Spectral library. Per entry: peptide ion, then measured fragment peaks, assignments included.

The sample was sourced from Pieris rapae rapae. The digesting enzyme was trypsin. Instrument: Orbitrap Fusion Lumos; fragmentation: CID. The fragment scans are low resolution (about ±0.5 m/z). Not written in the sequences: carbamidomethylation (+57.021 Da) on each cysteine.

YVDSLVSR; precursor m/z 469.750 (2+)
190.02 / 3; 235.12 / 49 "a2+"; 236.12 / 5; 262.11 / 10 "y2+"; 263.09 / 26 "b2+"; 264.09 / 3; 270.07 / 4; 300.67 / 6;
317.84 / 3; 352.29 / 8; 361.17 / 15 "y3+"; 362.03 / 4 "y3+ M+1"; 371.72 / 4; 373.12 / 2; 373.79 / 70; 378.07 / 7 "b3+";
381.93 / 3; 385.03 / 3; 386.19 / 4; 388.13 / 3; 395.09 / 2; 402.78 / 3; 407.14 / 2; 409.33 / 4;
413.86 / 7; 423.79 / 4; 425.00 / 3; 431.62 / 3; 434.95 / 100; 435.59 / 8; 438.34 / 2; 439.42 / 8;
443.23 / 16; 444.02 / 26; 447.12 / 8 "b4-H2O+"; 449.21 / 6; 450.05 / 3; 451.13 / 11; 451.91 / 20; 452.61 / 3;
455.18 / 6; 456.14 / 3; 458.20 / 4; 459.35 / 6; 460.83 / 38 "prec-H2O++"; 461.62 / 4; 499.35 / 3; 515.30 / 8;
537.33 / 2; 543.65 / 5; 550.10 / 4; 551.21 / 3; 556.60 / 2; 558.72 / 3; 560.02 / 4; 561.22 / 10 "y5+";
562.27 / 5; 578.18 / 6 "b5+"; 579.01 / 2 "b5+ M+1"; 616.76 / 3; 676.28 / 83 "y6+"; 677.26 / 36; 703.31 / 2; 704.16 / 3
Probability correct: 0.98

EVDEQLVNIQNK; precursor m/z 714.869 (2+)
261.05 / 20 "y2+"; 372.10 / 15 "y3-NH3+"; 376.25 / 9; 389.16 / 8 "y3+"; 502.20 / 17 "y4+"; 540.58 / 8; 560.10 / 9; 569.79 / 9;
582.98 / 8 "b5-H2O+"; 589.21 / 9; 592.13 / 13; 599.21 / 12 "y5-NH3+"; 600.01 / 11; 601.00 / 17; 605.47 / 24; 614.02 / 9;
615.45 / 9; 616.25 / 70 "y5+"; 617.18 / 23 "y5+ M+1"; 622.23 / 12; 639.26 / 11; 650.49 / 8 "y11++"; 651.96 / 8; 656.03 / 20;
657.71 / 12; 658.47 / 18; 662.88 / 8; 664.11 / 8; 665.20 / 12; 668.73 / 8; 670.36 / 11; 673.18 / 8;
674.08 / 11; 675.11 / 12; 677.10 / 16; 678.80 / 36; 680.01 / 41; 681.55 / 11; 688.09 / 13; 689.61 / 9;
692.71 / 11; 694.08 / 10; 695.07 / 9; 696.35 / 100; 697.32 / 81; 702.70 / 30; 705.15 / 25; 705.90 / 57 "prec-H2O++";
742.35 / 10; 752.21 / 15; 795.21 / 17 "b7-H2O+"; 813.21 / 13 "b7+"; 828.41 / 19 "y7+"; 829.32 / 12 "y7+ M+1"; 866.26 / 16; 927.31 / 12 "b8+";
962.06 / 9; 994.47 / 9; 1022.31 / 9; 1040.50 / 18 "b9+"; 1168.38 / 10 "b10+"; 1169.43 / 13; 1200.54 / 8 "y10+"; 1283.43 / 9
Probability correct: 0.99

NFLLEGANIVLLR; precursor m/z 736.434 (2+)
256.08 / 12; 262.05 / 12 "b2+"; 288.15 / 16 "y2+"; 375.12 / 60 "b3+"; 376.16 / 11 "b3+ M+1"; 401.22 / 67 "y3+"; 471.01 / 10 "b4-NH3+"; 488.19 / 18 "b4+";
500.33 / 29 "y4+"; 501.30 / 17; 549.18 / 8 "y10++"; 550.10 / 8; 600.23 / 12 "b5-NH3+"; 613.17 / 11 "y5+"; 615.19 / 12; 617.36 / 35 "b5+";
639.88 / 7; 657.43 / 12; 679.64 / 9 "y12++"; 701.02 / 9; 701.83 / 10; 704.89 / 20; 705.84 / 11; 706.71 / 12;
709.88 / 28; 714.13 / 9; 714.93 / 16; 716.12 / 12; 717.99 / 47; 718.80 / 22; 719.56 / 11; 724.27 / 15;
727.20 / 62; 727.87 / 39; 728.51 / 22; 798.11 / 15; 827.79 / 8; 853.98 / 9; 855.45 / 92 "y8+"; 856.42 / 37 "y8+ M+1";
859.84 / 21; 863.10 / 16; 870.04 / 7; 888.51 / 34; 910.52 / 7; 913.03 / 23; 913.78 / 22; 937.34 / 9;
962.65 / 73; 963.38 / 24; 972.35 / 21 "b9+"; 973.41 / 14 "b9+ M+1"; 981.96 / 8; 984.45 / 100 "y9+"; 985.38 / 25 "y9+ M+1"; 1054.44 / 8 "b10-NH3+";
1071.49 / 50 "b10+"; 1072.43 / 16 "b10+ M+1"; 1097.63 / 44 "y10+"; 1098.49 / 40; 1184.58 / 17 "b11+"; 1210.49 / 10 "y11+"; 1211.67 / 14; 1297.58 / 9 "b12+"
Probability correct: 0.99

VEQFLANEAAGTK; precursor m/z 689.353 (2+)
503.07 / 6; 506.06 / 6; 537.09 / 11; 538.29 / 7; 554.27 / 9; 558.51 / 6; 575.11 / 19; 575.97 / 8;
577.72 / 8; 591.31 / 7; 592.85 / 7; 594.86 / 11; 608.00 / 7; 608.97 / 10; 612.02 / 7; 614.86 / 10;
617.11 / 15; 618.02 / 6; 622.78 / 14; 626.72 / 10; 632.05 / 11; 635.93 / 32; 637.05 / 24; 639.93 / 7 "y12++";
641.47 / 7; 643.21 / 8; 645.04 / 9; 645.93 / 13; 647.88 / 9; 648.77 / 10; 652.31 / 59; 653.08 / 13;
653.92 / 34; 654.90 / 10; 655.99 / 12; 656.93 / 13; 658.38 / 9; 659.17 / 6; 661.31 / 10; 662.37 / 20;
663.43 / 43; 667.31 / 14; 668.48 / 47; 669.42 / 16; 670.98 / 100; 671.89 / 59; 672.87 / 26; 673.80 / 10;
675.86 / 11; 677.22 / 29; 678.27 / 9; 679.13 / 7; 680.00 / 31 "prec-H2O++"; 680.74 / 20; 746.34 / 6; 761.42 / 19 "y8+";
762.37 / 10 "y8+ M+1"; 766.96 / 8; 819.33 / 7; 823.70 / 14; 824.45 / 8; 850.52 / 7; 874.37 / 11 "y9+"; 1021.36 / 7
Probability correct: 0.98